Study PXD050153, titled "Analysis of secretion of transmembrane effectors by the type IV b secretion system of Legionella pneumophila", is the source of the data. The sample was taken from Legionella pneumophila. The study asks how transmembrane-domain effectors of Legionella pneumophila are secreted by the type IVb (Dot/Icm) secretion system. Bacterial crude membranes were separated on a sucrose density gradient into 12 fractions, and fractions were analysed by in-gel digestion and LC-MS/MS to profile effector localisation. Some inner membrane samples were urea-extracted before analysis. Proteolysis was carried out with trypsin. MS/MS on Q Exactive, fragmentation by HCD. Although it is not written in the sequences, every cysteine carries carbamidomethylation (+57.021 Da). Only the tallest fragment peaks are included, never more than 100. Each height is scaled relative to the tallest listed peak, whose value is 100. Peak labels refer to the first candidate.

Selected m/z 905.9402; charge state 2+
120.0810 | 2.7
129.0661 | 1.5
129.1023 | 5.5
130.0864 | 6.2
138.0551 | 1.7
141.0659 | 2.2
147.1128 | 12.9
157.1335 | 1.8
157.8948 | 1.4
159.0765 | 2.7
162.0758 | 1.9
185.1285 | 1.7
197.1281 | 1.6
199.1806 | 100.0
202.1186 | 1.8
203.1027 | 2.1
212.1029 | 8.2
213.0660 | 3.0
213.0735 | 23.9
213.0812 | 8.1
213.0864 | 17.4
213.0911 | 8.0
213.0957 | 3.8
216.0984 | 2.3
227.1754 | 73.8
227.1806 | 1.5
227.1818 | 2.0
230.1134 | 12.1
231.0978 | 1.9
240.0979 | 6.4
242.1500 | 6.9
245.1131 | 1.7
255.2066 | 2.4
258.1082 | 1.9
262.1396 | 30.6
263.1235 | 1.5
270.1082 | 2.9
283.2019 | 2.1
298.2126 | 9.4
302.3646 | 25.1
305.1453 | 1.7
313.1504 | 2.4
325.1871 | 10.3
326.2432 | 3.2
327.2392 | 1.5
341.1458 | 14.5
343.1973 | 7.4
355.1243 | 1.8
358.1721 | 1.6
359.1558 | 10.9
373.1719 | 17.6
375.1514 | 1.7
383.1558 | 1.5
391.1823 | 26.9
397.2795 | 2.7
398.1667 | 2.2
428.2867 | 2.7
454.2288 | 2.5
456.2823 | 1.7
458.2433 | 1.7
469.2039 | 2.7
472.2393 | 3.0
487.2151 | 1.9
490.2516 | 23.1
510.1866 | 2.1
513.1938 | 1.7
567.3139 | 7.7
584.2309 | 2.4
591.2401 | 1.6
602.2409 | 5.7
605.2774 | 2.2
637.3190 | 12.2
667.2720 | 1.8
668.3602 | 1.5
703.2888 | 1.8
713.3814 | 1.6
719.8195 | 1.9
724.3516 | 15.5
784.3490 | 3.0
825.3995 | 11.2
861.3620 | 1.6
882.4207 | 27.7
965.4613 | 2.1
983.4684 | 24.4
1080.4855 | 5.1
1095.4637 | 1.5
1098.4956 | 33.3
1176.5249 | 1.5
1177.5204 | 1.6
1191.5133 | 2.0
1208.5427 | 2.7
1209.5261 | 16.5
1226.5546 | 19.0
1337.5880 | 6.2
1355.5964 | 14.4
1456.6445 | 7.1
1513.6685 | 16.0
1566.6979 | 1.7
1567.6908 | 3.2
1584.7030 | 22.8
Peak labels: 120.0810 is immonium F, 129.0661 is int. AG, 129.1023 is y1-H2O+, 130.0864 is y1-NH3+, 141.0659 is int. GT-H2O, 147.1128 is y1+, 157.1335 is int. IA-CO, 159.0765 is int. GT, 185.1285 is int. IA, 199.1806 is a2+, 203.1027 is int. TE-CO, 212.1029 is int. AGT-H2O, 213.0864 is int. TE-H2O, 227.1754 is b2+, 230.1134 is int. AGT, 231.0978 is int. TE, 240.0979 is int. EQ-H2O, 242.1500 is int. IAG, 245.1131 is y2-NH3+, 258.1082 is int. EQ, 262.1396 is y2+, 298.2126 is b3+, 341.1458 is int. TEQ-H2O, 343.1973 is int. IAGT, 359.1558 is int. TEQ, 373.1719 is y3-H2O+, 375.1514 is int. DTGT, 391.1823 is y3+, 428.2867 is a5+, 456.2823 is b5+, 472.2393 is y4-H2O+, 490.2516 is y4+, 567.3139 is b6-H2O+, 637.3190 is y5+, 713.3814 is b7+, 719.8195 is y13-H2O++, 724.3516 is y6+, 784.3490 is y15-NH3++, 825.3995 is y7+, 882.4207 is y8+, 965.4613 is y9-H2O+, 983.4684 is y9+, 1080.4855 is y10-H2O+, 1098.4956 is y10+, 1208.5427 is y11-H2O+, 1209.5261 is y11-NH3+, 1226.5546 is y11+, 1337.5880 is y12-H2O+, 1355.5964 is y12+, 1456.6445 is y13+, 1513.6685 is y14+, 1566.6979 is y15-H2O+, 1567.6908 is y15-H2O+ 13C, 1584.7030 is y15+
Peptide call: LIAGTEQDTGTSFVEDK [secure]
Modified residues: none; Molecular formula: C77H123N19O31; Calculated mass: 1809.8632 Da; Error: +1.4 ppm; Matched intensity: 81%; Bonds covered: 15 of 16; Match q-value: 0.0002; Observed mass: 1809.866 Da; Termini: one end was not made by the enzyme